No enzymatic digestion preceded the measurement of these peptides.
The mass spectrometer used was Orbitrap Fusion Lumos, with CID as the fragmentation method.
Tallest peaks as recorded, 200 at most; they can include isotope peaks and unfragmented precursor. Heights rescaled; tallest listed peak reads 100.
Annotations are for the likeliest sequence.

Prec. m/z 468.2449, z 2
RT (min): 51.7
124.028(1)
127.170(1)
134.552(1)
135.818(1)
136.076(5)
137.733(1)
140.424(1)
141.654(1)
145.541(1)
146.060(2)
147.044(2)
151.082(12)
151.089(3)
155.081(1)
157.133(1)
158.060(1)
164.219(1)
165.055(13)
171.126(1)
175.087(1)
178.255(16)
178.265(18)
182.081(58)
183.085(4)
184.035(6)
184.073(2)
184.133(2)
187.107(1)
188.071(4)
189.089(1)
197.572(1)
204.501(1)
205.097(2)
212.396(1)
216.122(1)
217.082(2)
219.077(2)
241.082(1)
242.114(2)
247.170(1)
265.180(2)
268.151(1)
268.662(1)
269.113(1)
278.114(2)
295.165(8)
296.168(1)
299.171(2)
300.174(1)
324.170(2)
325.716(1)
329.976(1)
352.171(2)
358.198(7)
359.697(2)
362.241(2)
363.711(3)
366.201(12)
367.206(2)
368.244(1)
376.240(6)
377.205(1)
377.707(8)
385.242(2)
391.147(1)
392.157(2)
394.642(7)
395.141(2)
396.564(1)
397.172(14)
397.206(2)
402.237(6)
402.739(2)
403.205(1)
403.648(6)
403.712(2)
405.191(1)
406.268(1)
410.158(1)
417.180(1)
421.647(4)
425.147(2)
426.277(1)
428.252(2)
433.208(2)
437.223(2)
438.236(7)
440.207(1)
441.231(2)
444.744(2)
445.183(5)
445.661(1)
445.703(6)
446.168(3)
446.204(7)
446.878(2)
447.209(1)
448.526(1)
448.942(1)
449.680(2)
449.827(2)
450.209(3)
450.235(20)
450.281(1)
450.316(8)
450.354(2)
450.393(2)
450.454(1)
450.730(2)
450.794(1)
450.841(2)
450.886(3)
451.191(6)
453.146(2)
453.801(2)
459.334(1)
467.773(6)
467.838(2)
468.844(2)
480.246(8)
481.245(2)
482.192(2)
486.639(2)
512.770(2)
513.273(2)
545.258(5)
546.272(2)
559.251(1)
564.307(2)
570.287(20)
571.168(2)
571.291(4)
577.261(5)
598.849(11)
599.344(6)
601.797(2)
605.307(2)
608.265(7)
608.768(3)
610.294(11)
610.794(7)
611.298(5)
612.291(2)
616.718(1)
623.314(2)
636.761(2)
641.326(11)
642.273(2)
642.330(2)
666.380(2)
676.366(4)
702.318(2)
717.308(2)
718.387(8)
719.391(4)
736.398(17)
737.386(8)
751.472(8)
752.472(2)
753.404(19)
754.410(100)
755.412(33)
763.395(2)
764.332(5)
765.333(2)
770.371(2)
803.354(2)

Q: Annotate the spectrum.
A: imm Y (136.076) | b2-18 (155.081) | y1 (182.081) | y1 iso1 (183.085) | int TS (189.089) | b3-18 (242.114) | y2 (295.165) | y2 iso1 (296.168) | int NAI (299.171) | y3 (366.201) | y3 iso1 (367.206) | b5-18 (438.236) | y4 (480.246) | y4 iso1 (481.245) | b6 (570.287) | b6 iso1 (571.291) | b7-18 (623.314) | b7 (641.326) | b7 iso1 (642.330) | y6 (676.366) | b8-18 (736.398) | b8-17 (737.386) | b8 (754.410) | b8 iso1 (755.412) | y7 (763.395)

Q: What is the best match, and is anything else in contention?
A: ATSPVNAIY
Conf.: 0.99

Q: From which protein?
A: Neurofascin (NFASC, O94856), residues 1336 to 1344.

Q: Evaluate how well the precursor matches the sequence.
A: By calculation the m/z is 468.2453, which means an error of -0.8 ppm.